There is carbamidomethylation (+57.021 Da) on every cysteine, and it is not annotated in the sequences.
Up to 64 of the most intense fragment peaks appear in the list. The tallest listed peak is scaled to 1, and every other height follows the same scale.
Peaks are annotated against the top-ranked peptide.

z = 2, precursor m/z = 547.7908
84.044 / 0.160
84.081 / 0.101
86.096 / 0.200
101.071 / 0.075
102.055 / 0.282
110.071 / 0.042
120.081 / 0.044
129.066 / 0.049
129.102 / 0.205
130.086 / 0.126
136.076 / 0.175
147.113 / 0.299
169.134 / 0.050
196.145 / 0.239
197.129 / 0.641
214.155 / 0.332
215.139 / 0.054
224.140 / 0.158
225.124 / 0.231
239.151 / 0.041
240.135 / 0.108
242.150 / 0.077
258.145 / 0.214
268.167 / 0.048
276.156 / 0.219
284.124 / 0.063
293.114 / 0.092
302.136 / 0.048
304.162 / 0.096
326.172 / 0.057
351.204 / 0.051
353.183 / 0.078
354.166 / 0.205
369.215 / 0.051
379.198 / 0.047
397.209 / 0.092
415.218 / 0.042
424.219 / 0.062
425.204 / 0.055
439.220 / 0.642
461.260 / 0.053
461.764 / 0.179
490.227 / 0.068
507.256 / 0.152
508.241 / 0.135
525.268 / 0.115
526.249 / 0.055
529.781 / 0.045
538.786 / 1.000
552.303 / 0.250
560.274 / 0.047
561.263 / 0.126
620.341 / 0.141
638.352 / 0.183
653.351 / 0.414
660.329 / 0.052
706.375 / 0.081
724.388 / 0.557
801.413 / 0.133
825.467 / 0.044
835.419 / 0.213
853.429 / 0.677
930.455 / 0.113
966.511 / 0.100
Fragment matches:
* 147.113 = y1 +K
* 276.156 = y2 +E
* 439.220 = y3 +Y
* 552.303 = y4 +I
* 653.351 = y5 +T
* 724.388 = y6 +A
* 853.429 = y7 +E
* 966.511 = y8 +L
* 242.150 = b2 +QL
* 129.102 = y1-H2O
* 130.086 = y1-NH3
* 258.145 = y2-H2O
* 706.375 = y6-H2O
* 835.419 = y7-H2O
* 224.140 = b2-H2O
* 225.124 = b2-NH3
* 353.183 = b3-H2O
* 354.166 = b3-NH3
* 424.219 = b4-H2O
* 425.204 = b4-NH3
* 525.268 = b5-H2O
* 526.249 = b5-NH3
* 638.352 = b6-H2O
* 801.413 = b7-H2O
* 930.455 = b8-H2O
* 101.071 = a1
* 214.155 = a2
* 538.786 = parent-H2O++
* 197.129 = internal-TI-H2O
* 215.139 = internal-TI
* 284.124 = internal-EAT-H2O
* 293.114 = internal-YE
* 302.136 = internal-EAT
* 415.218 = internal-LEAT
* 84.044 = imm E-H2O
* 84.081 = imm K-NH3
* 86.096 = imm L/I
* 102.055 = imm E
* 136.076 = imm Y
First choice: QLEATIYEK, probability 0.99
Mods: none; Molecular formula: C49H79N11O17; Calculated mass: 1093.5655 Da; Precursor mass error: +1.4 ppm; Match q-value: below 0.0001; Protein: Nuclear factor NF7 (TGME49_248810, S8ES02); Taxon: Toxoplasma gondii; Precursor neutral mass: 1093.567 Da; Residues the ladder does not order: none

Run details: The origin of the sample is Toxoplasma gondii ME49. The sample was digested using trypsin. Spectrometer: Orbitrap Eclipse.